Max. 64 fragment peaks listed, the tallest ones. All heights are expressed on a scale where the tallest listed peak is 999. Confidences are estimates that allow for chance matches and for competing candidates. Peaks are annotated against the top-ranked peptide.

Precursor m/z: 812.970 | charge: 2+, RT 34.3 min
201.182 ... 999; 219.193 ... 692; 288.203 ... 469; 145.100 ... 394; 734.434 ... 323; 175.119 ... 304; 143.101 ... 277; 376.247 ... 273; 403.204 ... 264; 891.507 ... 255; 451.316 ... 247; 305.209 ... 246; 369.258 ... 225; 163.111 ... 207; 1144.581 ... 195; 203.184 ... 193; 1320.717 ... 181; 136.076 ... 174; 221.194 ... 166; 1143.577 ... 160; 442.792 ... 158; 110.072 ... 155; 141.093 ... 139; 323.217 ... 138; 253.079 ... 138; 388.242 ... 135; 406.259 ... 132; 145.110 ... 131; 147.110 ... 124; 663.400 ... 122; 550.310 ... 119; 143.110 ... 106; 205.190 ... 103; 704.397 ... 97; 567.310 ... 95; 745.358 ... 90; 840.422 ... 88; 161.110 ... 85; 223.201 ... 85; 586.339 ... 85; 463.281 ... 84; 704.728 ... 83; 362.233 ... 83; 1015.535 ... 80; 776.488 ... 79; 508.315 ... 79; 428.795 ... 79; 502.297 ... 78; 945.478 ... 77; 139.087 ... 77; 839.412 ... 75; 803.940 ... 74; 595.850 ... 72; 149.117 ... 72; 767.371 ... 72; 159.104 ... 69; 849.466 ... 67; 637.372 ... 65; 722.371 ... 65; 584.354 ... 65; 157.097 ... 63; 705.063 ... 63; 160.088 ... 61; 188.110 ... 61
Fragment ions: 376.25 [b1]; 451.32 [y1]; 463.28 [b2]; 550.31 [b3]; 663.40 [b4]; 734.43 [y4]; 776.49 [b5]; 849.47 [y5]; 891.51 [b6]
Likeliest peptide: [iTRAQ8plex]-ASSILDGPEK[iTRAQ8plex], probability 99%
Formula: C57[13C]14H121N17[15N]2O23 | Calculated monoisotopic mass: 1623.9293 Da | Explained intensity: 15% | Backbone bonds with an ion: 7 of 9 | Protein: 6-phosphogluconate dehydrogenase, decarboxylating (C7M84_002841, A0A423TPQ2) | Precursor neutral mass: 1623.925 Da

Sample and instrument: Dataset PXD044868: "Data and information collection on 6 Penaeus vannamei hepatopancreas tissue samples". This sample is of Penaeus vannamei origin. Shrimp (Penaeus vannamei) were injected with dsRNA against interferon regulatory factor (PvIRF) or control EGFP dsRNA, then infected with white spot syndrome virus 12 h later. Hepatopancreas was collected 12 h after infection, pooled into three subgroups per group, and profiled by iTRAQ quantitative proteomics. Recorded for this sample: material: hepatopancreas; treatment: white spot syndrome virus infection; time: 12 h post infection. The peptides result from digestion with trypsin. Acquisition was done on Q Exactive HF.